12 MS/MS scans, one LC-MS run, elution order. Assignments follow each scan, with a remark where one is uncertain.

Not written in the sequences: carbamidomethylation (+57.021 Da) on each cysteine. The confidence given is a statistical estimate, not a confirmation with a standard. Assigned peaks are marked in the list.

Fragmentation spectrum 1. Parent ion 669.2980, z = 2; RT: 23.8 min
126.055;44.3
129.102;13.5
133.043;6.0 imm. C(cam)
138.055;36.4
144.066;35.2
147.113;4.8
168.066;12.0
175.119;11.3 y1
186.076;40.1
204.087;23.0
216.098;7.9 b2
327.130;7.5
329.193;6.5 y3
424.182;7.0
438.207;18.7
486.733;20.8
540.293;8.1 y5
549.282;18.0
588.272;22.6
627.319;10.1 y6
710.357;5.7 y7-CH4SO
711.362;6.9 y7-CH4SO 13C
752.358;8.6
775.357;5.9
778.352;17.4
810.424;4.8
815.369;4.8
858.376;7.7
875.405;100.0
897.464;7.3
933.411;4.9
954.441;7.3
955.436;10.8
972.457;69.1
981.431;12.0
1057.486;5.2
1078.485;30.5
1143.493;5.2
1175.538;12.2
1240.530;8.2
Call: TNCSVM[Oxidation]SPNPGR at M+2
Posterior probability: 65%

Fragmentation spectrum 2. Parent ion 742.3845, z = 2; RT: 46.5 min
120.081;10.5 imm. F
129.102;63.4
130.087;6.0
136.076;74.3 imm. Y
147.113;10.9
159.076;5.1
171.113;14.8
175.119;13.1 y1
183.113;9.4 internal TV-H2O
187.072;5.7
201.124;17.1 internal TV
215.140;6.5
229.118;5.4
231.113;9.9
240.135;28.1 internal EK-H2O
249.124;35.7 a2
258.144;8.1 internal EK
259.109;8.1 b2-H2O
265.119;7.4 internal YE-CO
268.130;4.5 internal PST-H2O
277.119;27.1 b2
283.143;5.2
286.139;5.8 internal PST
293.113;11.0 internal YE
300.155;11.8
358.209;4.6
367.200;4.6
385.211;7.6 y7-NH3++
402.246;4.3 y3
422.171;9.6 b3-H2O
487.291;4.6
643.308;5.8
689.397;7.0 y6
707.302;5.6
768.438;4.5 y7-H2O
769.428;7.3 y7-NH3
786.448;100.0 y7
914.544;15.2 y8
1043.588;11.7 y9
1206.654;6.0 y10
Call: EFYEKPSTVLNR at M+1
Posterior probability: 99%

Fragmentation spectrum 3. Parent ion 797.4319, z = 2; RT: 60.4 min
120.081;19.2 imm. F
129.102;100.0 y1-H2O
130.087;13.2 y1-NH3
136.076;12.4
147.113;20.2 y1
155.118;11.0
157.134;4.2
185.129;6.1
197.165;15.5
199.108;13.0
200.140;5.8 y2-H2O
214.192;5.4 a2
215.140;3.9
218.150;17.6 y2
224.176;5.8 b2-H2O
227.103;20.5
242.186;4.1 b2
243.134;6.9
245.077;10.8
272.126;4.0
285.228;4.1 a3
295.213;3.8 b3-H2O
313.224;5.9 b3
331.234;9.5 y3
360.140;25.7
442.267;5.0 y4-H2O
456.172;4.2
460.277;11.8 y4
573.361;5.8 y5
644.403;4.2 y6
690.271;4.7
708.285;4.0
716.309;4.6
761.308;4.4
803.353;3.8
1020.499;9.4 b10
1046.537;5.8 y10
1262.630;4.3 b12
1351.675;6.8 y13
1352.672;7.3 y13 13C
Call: KIASFGDETAIELAK at M+1
Posterior probability: 99%

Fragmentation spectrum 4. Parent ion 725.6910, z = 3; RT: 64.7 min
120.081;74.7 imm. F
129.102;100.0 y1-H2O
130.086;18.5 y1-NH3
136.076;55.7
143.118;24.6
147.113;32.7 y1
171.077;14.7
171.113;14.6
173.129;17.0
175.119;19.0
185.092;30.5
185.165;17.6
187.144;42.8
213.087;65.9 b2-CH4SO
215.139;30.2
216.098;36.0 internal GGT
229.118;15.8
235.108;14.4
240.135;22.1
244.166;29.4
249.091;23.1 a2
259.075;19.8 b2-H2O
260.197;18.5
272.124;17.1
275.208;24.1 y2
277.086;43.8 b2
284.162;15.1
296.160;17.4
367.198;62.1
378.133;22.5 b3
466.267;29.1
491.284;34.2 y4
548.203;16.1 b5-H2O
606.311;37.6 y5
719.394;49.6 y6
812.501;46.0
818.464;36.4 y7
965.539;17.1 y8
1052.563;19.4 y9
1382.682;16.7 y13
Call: M[Oxidation]ETSTIIDGGTSFVIDSEKK at M+1
Posterior probability: 99%

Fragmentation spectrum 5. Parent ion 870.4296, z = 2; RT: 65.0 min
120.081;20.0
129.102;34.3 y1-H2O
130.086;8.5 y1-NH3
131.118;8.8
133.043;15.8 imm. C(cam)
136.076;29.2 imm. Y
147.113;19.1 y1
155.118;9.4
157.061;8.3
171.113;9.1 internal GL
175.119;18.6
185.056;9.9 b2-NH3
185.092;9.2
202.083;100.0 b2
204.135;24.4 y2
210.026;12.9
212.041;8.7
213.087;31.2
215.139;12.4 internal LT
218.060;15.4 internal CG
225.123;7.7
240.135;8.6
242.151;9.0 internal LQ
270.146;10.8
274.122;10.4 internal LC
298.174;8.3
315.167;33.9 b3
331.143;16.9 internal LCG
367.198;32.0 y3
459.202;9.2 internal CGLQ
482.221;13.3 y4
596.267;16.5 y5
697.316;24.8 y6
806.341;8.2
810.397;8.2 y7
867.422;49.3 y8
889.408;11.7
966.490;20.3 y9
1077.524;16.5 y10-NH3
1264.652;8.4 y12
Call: SNLCGLQVGLTNDYGK at M+1
Posterior probability: 99%

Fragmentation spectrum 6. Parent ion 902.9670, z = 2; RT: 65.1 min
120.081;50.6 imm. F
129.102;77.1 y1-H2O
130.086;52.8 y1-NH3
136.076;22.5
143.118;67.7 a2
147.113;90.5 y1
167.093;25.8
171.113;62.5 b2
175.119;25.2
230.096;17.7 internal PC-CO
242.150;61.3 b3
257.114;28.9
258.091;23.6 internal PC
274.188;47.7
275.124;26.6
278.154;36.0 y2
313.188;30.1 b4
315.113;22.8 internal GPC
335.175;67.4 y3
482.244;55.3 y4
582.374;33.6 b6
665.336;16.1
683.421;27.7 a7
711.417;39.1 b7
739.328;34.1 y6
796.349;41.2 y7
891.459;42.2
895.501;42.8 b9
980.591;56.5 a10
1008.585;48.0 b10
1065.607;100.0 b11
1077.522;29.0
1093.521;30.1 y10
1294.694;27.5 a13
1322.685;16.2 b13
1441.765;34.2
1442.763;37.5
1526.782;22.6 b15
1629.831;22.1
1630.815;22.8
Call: AVAALREPSLGPCFGMK at M+1
Posterior probability: 99%

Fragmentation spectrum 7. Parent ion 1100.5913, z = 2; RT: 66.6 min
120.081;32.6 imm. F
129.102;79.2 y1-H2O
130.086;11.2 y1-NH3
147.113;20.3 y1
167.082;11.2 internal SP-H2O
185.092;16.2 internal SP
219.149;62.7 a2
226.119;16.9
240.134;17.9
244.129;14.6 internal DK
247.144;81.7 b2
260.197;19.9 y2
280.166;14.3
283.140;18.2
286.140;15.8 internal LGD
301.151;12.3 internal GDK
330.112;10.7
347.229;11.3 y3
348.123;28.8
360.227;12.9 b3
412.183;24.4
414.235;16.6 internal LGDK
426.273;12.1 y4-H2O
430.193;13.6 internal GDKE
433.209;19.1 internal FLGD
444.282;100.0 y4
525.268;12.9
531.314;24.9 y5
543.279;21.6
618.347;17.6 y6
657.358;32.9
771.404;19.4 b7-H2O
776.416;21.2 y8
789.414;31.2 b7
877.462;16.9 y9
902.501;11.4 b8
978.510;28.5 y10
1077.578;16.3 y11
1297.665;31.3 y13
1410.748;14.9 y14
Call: VFLGDKEIGYVTTGTSSPSLK at M+1
Posterior probability: 90%

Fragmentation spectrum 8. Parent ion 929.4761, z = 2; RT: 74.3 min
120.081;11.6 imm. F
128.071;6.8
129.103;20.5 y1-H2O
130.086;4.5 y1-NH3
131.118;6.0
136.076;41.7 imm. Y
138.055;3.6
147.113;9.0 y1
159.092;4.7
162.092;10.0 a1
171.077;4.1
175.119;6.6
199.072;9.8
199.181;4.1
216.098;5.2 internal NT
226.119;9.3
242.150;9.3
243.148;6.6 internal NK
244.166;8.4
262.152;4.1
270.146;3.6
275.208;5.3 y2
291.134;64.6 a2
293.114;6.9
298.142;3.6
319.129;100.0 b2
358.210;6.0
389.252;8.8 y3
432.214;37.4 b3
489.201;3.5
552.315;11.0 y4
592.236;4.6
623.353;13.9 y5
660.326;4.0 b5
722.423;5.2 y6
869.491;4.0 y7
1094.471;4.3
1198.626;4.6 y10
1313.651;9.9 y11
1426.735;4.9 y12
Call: [Delta:H(2)C(2)]-YELIDNTNFVAYNKK
Posterior probability: 90%

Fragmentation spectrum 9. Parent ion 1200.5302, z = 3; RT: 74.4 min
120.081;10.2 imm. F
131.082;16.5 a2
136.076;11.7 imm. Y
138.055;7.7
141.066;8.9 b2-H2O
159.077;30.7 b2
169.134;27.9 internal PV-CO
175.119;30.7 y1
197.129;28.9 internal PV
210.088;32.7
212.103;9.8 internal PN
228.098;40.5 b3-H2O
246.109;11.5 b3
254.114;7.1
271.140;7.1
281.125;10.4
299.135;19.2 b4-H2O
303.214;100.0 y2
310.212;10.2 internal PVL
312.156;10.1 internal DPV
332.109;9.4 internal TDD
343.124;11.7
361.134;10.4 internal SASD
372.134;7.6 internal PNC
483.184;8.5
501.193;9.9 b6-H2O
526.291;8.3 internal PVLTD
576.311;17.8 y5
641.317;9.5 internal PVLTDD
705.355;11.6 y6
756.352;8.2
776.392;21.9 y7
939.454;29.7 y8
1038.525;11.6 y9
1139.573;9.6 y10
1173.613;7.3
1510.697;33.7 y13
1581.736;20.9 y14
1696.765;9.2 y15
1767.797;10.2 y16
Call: GTSASDPVLTDDYEFTMADAPNCTVYAETGDKR at M+2
Posterior probability: 90%

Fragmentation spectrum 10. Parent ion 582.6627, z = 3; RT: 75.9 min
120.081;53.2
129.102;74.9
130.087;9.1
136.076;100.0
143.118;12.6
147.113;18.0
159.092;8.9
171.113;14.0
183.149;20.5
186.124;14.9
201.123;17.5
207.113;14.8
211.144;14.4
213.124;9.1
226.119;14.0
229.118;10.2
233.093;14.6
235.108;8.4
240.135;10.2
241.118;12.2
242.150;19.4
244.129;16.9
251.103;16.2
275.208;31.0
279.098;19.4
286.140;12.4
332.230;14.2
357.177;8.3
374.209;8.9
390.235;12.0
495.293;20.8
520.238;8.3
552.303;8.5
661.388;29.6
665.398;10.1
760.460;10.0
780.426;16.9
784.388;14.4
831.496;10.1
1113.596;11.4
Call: not identified

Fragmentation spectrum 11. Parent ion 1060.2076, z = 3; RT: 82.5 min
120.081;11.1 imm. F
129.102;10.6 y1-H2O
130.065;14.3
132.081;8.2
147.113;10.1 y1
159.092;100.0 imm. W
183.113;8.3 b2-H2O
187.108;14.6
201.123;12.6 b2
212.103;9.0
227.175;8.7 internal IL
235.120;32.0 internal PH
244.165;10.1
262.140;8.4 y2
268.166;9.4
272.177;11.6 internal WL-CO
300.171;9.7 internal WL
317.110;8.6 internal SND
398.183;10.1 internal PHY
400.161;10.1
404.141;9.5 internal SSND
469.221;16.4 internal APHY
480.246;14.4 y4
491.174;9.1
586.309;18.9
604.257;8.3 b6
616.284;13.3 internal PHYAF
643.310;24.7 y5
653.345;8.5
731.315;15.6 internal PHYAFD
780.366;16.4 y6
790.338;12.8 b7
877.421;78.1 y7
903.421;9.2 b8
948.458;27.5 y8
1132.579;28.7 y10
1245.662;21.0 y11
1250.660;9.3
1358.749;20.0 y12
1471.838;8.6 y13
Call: ISSSNDWLSTQETAWILLALAPHYAFDK at M+1
Posterior probability: 98%

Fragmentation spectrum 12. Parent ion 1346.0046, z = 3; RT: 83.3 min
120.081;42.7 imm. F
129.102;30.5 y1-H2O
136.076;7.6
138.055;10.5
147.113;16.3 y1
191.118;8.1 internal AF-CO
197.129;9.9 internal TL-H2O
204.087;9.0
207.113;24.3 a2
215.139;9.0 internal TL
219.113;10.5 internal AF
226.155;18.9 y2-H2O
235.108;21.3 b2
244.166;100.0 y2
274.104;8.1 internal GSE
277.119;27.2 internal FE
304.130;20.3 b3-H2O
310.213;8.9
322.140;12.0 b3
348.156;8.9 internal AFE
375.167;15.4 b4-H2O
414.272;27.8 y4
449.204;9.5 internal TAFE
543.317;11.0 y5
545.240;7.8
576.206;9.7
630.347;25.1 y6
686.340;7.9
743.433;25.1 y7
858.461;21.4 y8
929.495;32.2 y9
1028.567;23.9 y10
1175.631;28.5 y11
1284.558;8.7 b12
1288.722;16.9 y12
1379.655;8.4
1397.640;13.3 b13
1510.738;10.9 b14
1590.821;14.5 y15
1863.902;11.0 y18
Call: SFSASTTEDEKTLLLTAFEVGSEGNMLFVADLSEGLPK at M+2
Posterior probability: 90%

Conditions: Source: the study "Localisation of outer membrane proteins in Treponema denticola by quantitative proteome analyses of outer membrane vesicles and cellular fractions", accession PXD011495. The sample was obtained from Treponema denticola ATCC 35405. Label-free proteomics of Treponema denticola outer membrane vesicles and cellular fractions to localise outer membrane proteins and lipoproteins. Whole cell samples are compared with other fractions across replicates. Sample conditions: strain: ATCC 35405. Protein digestion was performed with trypsin. Fragmentation by HCD; spectra measured on Q Exactive.